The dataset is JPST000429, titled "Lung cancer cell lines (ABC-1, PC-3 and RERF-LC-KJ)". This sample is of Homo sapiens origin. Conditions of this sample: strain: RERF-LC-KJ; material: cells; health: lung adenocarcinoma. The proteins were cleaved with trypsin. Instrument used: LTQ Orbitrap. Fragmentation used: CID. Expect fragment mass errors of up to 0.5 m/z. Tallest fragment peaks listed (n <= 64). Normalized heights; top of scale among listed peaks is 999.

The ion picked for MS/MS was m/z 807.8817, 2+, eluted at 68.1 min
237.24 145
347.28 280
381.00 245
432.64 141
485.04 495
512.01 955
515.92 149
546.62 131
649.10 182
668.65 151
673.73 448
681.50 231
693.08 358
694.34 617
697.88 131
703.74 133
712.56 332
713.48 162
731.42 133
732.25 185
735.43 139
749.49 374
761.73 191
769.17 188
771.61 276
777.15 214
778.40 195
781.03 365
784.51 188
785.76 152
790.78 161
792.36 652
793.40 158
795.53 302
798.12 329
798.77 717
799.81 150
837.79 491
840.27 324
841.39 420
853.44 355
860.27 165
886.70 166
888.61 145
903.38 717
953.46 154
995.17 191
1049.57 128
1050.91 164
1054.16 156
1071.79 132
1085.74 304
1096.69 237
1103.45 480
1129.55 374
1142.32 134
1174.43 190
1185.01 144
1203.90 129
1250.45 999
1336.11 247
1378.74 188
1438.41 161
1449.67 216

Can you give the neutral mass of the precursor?
It is 1613.749 Da, since (m/z − 1.00728) × 2 gives that value.

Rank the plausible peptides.
DPYTGQQISLFQAM[Oxidation] (0.98)

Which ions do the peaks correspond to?
1250.45 (b11) | 512.01 (y4) | 903.38 (b8) | 798.77 (prec-H2O²⁺) | 1103.45 (b10) | 712.56 (y6) | 1449.67 (b13) | 1378.74 (b12) | 713.48 (y6 isotope) | 953.46 (y8) | 237.24 (y2)